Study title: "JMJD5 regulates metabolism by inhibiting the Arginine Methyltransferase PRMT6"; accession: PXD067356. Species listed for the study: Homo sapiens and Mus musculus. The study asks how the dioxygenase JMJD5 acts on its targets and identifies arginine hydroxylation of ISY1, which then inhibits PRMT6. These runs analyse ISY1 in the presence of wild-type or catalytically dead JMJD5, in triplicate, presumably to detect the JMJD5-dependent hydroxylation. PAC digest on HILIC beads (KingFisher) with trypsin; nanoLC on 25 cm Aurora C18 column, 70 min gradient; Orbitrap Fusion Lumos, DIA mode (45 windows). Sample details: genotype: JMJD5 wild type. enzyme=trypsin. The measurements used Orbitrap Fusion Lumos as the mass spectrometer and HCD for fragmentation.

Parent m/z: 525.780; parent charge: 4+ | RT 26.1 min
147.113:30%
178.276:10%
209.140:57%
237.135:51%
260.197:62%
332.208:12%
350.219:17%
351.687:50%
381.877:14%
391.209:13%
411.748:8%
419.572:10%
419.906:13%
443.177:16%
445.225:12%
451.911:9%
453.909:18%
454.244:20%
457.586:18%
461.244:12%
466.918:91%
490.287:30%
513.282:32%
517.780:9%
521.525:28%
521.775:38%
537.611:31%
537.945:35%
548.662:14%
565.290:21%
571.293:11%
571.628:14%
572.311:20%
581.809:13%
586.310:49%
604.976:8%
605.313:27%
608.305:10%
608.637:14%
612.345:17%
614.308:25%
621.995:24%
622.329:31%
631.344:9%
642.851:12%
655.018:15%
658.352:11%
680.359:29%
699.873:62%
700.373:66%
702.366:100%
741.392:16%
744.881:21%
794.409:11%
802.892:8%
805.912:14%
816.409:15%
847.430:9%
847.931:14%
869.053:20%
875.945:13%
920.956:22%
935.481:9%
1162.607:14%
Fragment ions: 147.113 y1; 209.140 a2; 237.135 b2; 260.197 y2; 332.208 b3-18; 350.219 b3; 351.687 y6^2; 391.209 b9^3; 443.177 int PDTE; 453.909 y11^3; 454.244 y11^3 M+1; 466.918 b11^3; 490.287 y4; 513.282 b4; 517.780 b8^2; 521.525 precursor-17^4; 521.775 precursor-17^4 M+1; 537.611 b13^3; 537.945 b13^3 M+1; 571.293 b14^3; 571.628 b14^3 M+1; 586.310 b9^2; 605.313 y5; 612.345 b5; 614.308 b15^3; 621.995 y15^3; 622.329 y15^3 M+1; 642.851 b10^2; 655.018 y16^3; 680.359 y11^2; 699.873 b11^2; 700.373 b11^2 M+1; 702.366 y6; 741.392 b6; 744.881 y12^2; 794.409 y13^2; 805.912 b13^2; 816.409 y7; 847.430 b14-18^2; 847.931 b14-17^2; 875.945 y14^2; 920.956 b15^2
Match: HVLYVEHRHLNPDTELK [secure, 99%]
Modifications: none
Molecular formula: C94H146N28O27
Monoisotopic mass: 2099.0912 Da
Bond coverage: 15 of 16
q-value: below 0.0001
Measured neutral mass: 2099.091 Da
Order not fixed by the main ion series: H7-R8